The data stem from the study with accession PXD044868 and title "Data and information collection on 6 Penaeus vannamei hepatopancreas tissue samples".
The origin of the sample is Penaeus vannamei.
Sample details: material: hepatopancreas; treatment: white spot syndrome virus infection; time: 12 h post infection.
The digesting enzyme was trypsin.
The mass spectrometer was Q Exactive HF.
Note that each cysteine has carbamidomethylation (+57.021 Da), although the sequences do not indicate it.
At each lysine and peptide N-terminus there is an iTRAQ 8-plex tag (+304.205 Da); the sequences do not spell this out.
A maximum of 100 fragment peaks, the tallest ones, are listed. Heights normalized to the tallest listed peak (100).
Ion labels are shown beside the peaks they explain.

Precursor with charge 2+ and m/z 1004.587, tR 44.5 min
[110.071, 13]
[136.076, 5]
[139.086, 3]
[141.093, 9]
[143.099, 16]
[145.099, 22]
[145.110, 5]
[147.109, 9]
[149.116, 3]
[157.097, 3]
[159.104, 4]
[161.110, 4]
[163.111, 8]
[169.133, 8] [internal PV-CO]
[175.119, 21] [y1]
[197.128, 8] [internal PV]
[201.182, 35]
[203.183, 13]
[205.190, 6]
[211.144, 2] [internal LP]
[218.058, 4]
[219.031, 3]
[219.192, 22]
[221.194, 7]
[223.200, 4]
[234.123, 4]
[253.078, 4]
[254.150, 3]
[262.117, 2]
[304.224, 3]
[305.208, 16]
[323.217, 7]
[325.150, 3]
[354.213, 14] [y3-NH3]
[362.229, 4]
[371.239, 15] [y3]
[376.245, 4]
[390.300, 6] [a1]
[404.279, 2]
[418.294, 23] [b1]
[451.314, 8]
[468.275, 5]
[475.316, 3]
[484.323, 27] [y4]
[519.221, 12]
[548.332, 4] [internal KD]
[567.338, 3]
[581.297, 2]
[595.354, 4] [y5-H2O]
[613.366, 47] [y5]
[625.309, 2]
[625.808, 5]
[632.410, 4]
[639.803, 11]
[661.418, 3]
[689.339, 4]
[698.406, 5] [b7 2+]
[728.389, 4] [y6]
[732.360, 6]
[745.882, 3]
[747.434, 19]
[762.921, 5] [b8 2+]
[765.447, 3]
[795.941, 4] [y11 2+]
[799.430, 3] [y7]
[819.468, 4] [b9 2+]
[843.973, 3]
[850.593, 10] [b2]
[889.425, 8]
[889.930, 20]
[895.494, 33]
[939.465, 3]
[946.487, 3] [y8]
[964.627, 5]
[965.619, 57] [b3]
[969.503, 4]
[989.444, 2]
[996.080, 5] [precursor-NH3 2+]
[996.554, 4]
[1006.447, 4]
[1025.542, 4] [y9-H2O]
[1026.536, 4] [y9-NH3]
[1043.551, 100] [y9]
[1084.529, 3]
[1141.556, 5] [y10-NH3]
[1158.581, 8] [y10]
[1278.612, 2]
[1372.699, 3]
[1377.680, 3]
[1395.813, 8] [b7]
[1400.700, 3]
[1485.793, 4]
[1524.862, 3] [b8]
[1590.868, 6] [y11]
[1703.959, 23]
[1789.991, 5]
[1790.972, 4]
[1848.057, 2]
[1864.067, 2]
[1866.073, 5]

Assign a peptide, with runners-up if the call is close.
LKDPFADELPVR 99%

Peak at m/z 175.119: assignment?
m/z 175.119 represents y1, namely the last residue (R), charge 1+.

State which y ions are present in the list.
y1, y3, y4, y5, y6, y7, y8, y9, y10 and y11.